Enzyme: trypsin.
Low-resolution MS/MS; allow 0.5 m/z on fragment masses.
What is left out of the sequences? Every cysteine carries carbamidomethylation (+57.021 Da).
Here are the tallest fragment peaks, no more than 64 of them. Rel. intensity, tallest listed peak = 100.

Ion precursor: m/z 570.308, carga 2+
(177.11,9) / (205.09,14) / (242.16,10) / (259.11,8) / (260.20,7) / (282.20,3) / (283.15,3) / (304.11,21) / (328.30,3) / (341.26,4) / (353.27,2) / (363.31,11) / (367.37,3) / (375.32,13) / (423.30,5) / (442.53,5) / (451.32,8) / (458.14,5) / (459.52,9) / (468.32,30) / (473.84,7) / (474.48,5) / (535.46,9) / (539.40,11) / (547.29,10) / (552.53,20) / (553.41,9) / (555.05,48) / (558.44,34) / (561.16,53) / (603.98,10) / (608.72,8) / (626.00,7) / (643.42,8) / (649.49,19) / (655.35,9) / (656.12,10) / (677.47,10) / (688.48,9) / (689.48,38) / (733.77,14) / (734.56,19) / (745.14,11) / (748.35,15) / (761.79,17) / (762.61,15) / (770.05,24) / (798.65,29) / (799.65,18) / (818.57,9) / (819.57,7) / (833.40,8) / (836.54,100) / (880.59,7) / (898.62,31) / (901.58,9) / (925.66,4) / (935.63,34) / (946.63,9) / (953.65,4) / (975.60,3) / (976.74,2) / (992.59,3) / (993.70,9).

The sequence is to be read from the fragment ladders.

The precursor at m/z 570.308, charge 2+, has a neutral mass of 1138.601 Da.

Series: y; read from: C-terminus; start: water plus a proton (19.018):
y? 375.32: +356.30 = residues left unassigned
y? 474.48: +99.16 = V
y? 689.48: +215.00 = maybe K/Q + S, or N + T; order not shown
y? 836.54: +147.06 = F
y? 935.63: +99.09 = V
Remaining mass between the last y ion and MH+: 203.98 = maybe F + G, or G + M(+15.99); order not shown

Stepping through the b ions from the N-terminus, beginning from a proton (1.007):
b2 205.09: +204.08 = maybe F + G, or G + M(+15.99); order not shown
b3 304.11: +99.02 = V
b4 451.32: +147.21 = F
b? 880.59: +429.27 = residues left unassigned
b? 993.70: +113.11 = L/I
Delta mass, final b ion to full peptide (MH+ minus water): 127.90 = K/Q

From b 880.59, y 375.32 and the neutral mass: 115.29 = D

Result: <204.08>VF<215.00>VDL(K/Q), incomplete where a mass is shown. I and L are not distinguished.

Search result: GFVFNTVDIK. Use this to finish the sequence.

- GF: calculated 204.090, observed 204.08
- NT: calculated 215.091, observed 215.00
Its calculated mass is 1138.602 Da, and the precursor gives 1138.601.

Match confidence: 99%
Peak labels: a_2 = 177.11, b_2 = 205.09, b_3 = 304.11, y_3 = 375.32, a_4 = 423.30, b_4 = 451.32, y_8++ = 468.32, y_4 = 474.48, b_5-H2O = 547.29, y_5-NH3 = 558.44, p-H2O++ = 561.16, y_6 = 689.48, b_7-NH3 = 748.35, y_7 = 836.54, b_8 = 880.59, y_8 = 935.63, b_9-H2O = 975.60, b_9 = 993.70